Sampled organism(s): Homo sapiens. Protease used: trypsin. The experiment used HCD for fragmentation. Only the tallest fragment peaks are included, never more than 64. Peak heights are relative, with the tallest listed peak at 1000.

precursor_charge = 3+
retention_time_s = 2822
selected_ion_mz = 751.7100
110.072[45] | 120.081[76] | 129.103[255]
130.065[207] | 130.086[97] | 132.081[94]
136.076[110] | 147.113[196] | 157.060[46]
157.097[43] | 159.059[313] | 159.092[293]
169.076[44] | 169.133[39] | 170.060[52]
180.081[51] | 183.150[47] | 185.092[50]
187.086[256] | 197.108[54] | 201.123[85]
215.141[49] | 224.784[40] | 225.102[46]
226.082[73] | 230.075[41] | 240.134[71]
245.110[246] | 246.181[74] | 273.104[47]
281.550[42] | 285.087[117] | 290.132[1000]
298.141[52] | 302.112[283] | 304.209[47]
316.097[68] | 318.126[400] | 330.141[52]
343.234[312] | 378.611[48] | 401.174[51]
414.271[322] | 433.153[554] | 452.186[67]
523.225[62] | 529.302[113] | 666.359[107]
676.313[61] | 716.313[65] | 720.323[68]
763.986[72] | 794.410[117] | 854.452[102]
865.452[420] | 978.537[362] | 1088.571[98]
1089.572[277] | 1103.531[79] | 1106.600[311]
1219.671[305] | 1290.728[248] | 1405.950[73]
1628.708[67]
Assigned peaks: 147.113 = y1 +K, 246.181 = y2 +V, 343.234 = y3 +P, 414.271 = y4 +A, 529.302 = y5 +D, 666.359 = y6 +H, 794.410 = y7 +Q, 865.452 = y8 +A, 978.537 = y9 +I, 1106.600 = y10 +Q, 1219.671 = y11 +I, 1290.728 = y12 +A, 318.126 = b2 +MW, 433.153 = b3 +D, 129.103 = y1-H2O, 130.086 = y1-NH3, 1088.571 = y10-H2O, 1089.572 = y10-NH3, 290.132 = a2, 201.123 = internal-LS, 302.112 = internal-WD, 330.141 = internal-SNQ, 452.186 = internal-AQHD, 110.072 = Imm-H, 159.092 = Imm-W
Proposed sequence: MWDLSSNQAIQIAQHDAPVK isolated at M+1 (0.90)
Modifications: none; Backbone bonds with an ion: 14 of 19; Protein match: mRNA export factor RAE1 (RAE1, P78406); Taxon: Homo sapiens; Neutral mass: 2252.108 Da (M+1 peak)